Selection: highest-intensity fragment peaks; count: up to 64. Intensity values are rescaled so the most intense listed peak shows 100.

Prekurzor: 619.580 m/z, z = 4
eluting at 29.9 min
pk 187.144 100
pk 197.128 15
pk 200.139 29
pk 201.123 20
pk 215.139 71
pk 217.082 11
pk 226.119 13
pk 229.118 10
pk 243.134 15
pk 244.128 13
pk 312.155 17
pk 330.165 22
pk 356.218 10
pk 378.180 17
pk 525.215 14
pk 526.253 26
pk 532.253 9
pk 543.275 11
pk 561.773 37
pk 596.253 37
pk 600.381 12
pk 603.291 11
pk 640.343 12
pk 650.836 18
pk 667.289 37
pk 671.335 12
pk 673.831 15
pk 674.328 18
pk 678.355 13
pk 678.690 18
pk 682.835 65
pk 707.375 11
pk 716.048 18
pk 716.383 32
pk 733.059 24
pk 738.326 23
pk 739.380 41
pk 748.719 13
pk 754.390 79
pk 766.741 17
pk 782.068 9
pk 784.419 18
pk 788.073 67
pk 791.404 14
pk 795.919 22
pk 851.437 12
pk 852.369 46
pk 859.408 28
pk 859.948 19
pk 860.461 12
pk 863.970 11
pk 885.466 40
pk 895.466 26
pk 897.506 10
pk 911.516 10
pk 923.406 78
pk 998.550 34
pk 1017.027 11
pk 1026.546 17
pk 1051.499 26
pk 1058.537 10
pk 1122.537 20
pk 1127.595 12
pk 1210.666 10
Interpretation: LTDLDKAQLLEIAKANAAAM[+15.9949]C[+57.0215]AK (near certain)
Calculated mass: 2474.2873 Da
Explained intensity: 85%
Bond coverage: 18 of 22
Measured neutral mass: 2474.291 Da
Order taken from the database: D5-K6, E11-I12, C21-K23
Ions assigned:
m/z 187.14: a2
m/z 754.39: y21^3
m/z 923.41: y9
m/z 215.14: b2
m/z 788.07: y22^3
m/z 682.84: y13^2
m/z 852.37: y8
m/z 739.38: y14^2
m/z 885.47: b8
m/z 667.29: y6
m/z 596.25: y5
m/z 561.77: y11^2
m/z 998.55: b9
m/z 716.38: y20^3 isotope
m/z 200.14: y2-18
m/z 859.41: y9-64
m/z 526.25: y10^2
m/z 895.47: y17^2
m/z 1051.50: y10
m/z 738.33: y7
m/z 330.17: b3
m/z 795.92: y15^2
m/z 201.12: y2-17
m/z 1122.54: y11
m/z 859.95: y16^2
m/z 716.05: y20^3
m/z 650.84: y13-64^2
m/z 674.33: y13-17^2
m/z 678.69: y19^3 isotope
m/z 312.16: b3-18
m/z 378.18: y3
m/z 197.13: b2-18
m/z 243.13: int. LE
m/z 673.83: y13-18^2
m/z 525.22: y4
m/z 244.13: int. DK
m/z 678.36: y19^3
m/z 851.44: y16-17^2
m/z 217.08: int. TD
m/z 707.38: y14-64^2
m/z 603.29: y6-64
m/z 1017.03: y19^2
m/z 356.22: int. LLE
m/z 1058.54: y11-64
m/z 229.12: int. DL
m/z 532.25: y5-64

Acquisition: Organism(s): Homo sapiens. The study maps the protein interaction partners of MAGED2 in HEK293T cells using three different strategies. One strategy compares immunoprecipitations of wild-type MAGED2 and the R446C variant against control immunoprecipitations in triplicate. Sample conditions: strain: HEK293T; material: cells. Digest: trypsin. The spectra were recorded with HCD fragmentation.